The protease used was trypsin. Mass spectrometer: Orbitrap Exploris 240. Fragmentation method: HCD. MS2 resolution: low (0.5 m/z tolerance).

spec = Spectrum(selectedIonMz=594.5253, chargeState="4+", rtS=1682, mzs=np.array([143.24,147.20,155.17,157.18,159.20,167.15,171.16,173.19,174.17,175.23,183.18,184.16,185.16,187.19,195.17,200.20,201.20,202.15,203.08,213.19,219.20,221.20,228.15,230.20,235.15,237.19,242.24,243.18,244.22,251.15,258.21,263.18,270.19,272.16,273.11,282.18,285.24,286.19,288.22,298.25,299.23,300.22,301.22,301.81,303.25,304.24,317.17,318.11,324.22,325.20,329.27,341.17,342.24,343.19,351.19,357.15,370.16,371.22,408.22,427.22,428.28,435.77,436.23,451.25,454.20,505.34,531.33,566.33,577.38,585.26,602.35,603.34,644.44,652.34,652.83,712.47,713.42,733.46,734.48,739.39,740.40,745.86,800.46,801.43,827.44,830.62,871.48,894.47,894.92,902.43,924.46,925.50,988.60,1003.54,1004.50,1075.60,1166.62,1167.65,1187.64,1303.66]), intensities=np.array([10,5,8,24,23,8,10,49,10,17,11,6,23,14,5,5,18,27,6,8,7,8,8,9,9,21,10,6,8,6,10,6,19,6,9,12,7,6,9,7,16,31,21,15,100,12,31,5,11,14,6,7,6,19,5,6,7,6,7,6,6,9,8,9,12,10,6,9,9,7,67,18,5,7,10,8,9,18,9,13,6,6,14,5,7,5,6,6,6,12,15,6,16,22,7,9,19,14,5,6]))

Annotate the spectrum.
mz,ion
157.18,y1-H2O
159.20,imm(W)
175.23,y1
185.16,b2-NH3
202.15,b2
285.24,y2-H2O
299.23,b3-H2O
300.22,b3-NH3
301.81,y5++
303.25,y2
317.17,b3
505.34,y4
602.35,y5
603.34,y5 isotope
652.34,y10++
739.39,y6
800.46,y12-H2O++
894.47,y14++
902.43,y7
1003.54,y8
1004.50,y8 isotope
1166.62,y9
1167.65,y9 isotope
1303.66,y10

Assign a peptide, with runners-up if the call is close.
1) SNDATVGLQWHYTYHPSDQR (99%)

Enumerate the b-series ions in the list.
b2 and b3.

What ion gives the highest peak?
m/z 303.25, ion y2, the last 2 residues (QR), charge 1+.